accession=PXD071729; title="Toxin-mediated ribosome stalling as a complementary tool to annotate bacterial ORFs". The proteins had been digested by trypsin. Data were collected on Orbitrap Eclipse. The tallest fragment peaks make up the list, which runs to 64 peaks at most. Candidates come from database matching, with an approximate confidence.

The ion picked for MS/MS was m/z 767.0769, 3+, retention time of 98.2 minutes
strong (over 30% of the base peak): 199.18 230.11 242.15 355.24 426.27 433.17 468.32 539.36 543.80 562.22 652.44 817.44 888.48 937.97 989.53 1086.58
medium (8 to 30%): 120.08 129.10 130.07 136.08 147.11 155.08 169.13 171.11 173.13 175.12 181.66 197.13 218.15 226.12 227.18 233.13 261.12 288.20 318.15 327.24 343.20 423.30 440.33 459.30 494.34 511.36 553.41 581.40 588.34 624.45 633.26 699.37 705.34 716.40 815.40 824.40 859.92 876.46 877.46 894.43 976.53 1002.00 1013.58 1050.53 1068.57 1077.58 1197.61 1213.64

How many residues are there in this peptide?
22 amino acid residues.

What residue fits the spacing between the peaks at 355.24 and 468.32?
Spacing 113.08 -> leucine or isoleucine (L/I), residue mass 113.08.

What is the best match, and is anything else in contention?
LLAGLLAPYGDEPTATQEQIAK, 99%

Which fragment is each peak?
ion	m/z
y1-H2O	129.10
imm(Y)	136.08
y1	147.11
internal GL	171.11
a2	199.18
y2	218.15
b2	227.18
internal TQ	230.11
internal PY-CO	233.13
internal QI	242.15
internal PY	261.12
internal PYG	318.15
a4	327.24
b4	355.24
internal PYGD	433.17
a5	440.33
y4	459.30
b5	468.32
y10++	543.80
a6	553.41
internal PYGDE	562.22
b6	581.40
y5	588.34
a7	624.45
b7	652.44
y6-NH3	699.37
y6	716.40
y15-H2O++	815.40
y7	817.44
y15++	824.40
y16++	859.92
y8	888.48
y9	989.53
y10-H2O	1068.57
y10	1086.58
y11-H2O	1197.61
b12	1213.64

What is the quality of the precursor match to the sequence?
With a calculated m/z of 767.0775, the error comes to -0.8 ppm.

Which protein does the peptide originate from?
VWA domain-containing protein (Rv2425c, P71923), residues 175 to 196.

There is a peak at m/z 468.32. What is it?
At m/z 468.32 the ion is b5, which denotes the first 5 residues (LLAGL), charge 1+.

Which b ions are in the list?
b2, b4, b5, b6, b7 and b12.